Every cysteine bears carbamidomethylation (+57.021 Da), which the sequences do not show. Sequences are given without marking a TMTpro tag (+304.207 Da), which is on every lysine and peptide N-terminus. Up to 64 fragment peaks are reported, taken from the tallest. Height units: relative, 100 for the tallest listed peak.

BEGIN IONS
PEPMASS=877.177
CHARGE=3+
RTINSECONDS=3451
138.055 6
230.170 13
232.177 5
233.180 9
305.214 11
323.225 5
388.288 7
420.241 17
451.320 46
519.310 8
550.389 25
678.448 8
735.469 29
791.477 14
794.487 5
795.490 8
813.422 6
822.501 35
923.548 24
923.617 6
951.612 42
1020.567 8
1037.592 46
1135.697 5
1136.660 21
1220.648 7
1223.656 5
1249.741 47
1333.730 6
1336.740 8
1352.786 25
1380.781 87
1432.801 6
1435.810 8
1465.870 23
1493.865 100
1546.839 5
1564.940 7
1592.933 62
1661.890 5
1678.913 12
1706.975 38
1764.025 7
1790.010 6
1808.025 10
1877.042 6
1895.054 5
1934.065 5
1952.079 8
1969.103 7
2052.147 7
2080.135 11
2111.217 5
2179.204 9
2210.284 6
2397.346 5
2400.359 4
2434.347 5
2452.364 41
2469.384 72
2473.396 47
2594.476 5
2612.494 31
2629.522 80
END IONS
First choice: DVKPSNMLVNTSGQVK
Confidence in the match: 99%
Alternatives: none in contention
Modifications: only the fixed ones
Matched intensity: 72%
Bonds covered: 14 of 15
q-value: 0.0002
Source protein: Dual specificity mitogen-activated protein kinase kinase 5 (Map2k5, Q62862)
Precursor neutral mass: 2628.509 Da
Fragment ions: [(305.214, "tag ion"), (420.241, "b1+"), (451.320, "y1+"), (519.310, "b2+"), (550.389, "y2+"), (678.448, "y3+"), (735.469, "y4+"), (822.501, "y5+"), (923.548, "y6+"), (923.617, "a3+"), (951.612, "b3+"), (1020.567, "y7-NH3+"), (1037.592, "y7+"), (1135.697, "b5+"), (1136.660, "y8+"), (1249.741, "b6+"), (1352.786, "a7+"), (1380.781, "b7+"), (1465.870, "a8+"), (1493.865, "b8+"), (1564.940, "a9+"), (1592.933, "b9+"), (1661.890, "y13-NH3+"), (1678.913, "y13+"), (1706.975, "b10+"), (1790.010, "b11-H2O+"), (1808.025, "b11+"), (1877.042, "b12-H2O+"), (1895.054, "b12+"), (1934.065, "b13-H2O+"), (1952.079, "b13+"), (2052.147, "a14+"), (2080.135, "b14+"), (2111.217, "y14+"), (2179.204, "b15+"), (2210.284, "y15+"), (2629.522, "p+")]

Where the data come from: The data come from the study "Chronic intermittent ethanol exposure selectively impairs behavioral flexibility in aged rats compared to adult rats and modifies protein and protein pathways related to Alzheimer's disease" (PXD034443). Sample origin: Rattus norvegicus. Experimental condition: material: hippocampus; time: aged (70 weeks old at start); tmt mix: ethanol gavage and water gavage rats; fraction: 12. Digestion was done with trypsin. Instrument | Q Exactive HF.